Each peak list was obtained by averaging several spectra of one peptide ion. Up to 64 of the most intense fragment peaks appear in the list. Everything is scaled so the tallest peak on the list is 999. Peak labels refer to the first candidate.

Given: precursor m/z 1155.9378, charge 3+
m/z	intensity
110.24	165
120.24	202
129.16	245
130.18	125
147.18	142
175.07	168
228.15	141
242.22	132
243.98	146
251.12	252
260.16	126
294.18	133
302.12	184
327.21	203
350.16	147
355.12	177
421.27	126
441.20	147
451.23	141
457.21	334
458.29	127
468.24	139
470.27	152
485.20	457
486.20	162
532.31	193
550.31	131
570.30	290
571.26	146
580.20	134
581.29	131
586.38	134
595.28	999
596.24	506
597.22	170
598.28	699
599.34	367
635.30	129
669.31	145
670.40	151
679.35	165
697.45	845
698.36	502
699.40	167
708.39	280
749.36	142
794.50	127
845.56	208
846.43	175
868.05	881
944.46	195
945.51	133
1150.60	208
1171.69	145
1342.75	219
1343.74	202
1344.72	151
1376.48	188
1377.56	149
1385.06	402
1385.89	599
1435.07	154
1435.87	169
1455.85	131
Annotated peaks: 147.18 [y1 +K], 294.18 [y2 +F], 441.20 [y3 +F], 595.28 [y5 +PG], 708.39 [y6 +L], 845.56 [y7 +H], 944.46 [y8 +V], 1171.69 [y11 +GAV], 586.38 [y11 2+], 1385.06 [y26 2+], 1435.07 [y27 2+ +V], 485.20 [b4], 598.28 [b5 +L], 697.45 [b6 +V], 794.50 [b7 +P], 129.16 [y1-H2O], 580.20 [b5-H2O], 679.35 [b6-H2O], 457.21 [a4], 570.30 [a5], 486.20 [b4 M+1], 596.24 [y5 M+1], 599.34 [b5 M+1], 698.36 [b6 M+1], 945.51 [y8 M+1]
Peptide candidates:
* FSLHLVPSGILNENTQC[Carbamidomethyl]VIGN[Deamidated]GAVVHLPGFFK (confidence 0.35)
* FSLHLVPSGILN[Deamidated]ENTQC[Carbamidomethyl]VIGNGAVVHLPGFFK (confidence 0.20)
* FSLHLVPSGILNEN[Deamidated]TQC[Carbamidomethyl]VIGNGAVVHLPGFFK (confidence 0.20)
* FSLHLVPSGILNENTQ[Deamidated]C[Carbamidomethyl]VIGNGAVVHLPGFFK (confidence 0.15)

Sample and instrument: The sample derives from Zea mays. Acquired with HCD fragmentation. Fragment tolerance: 0.5 m/z.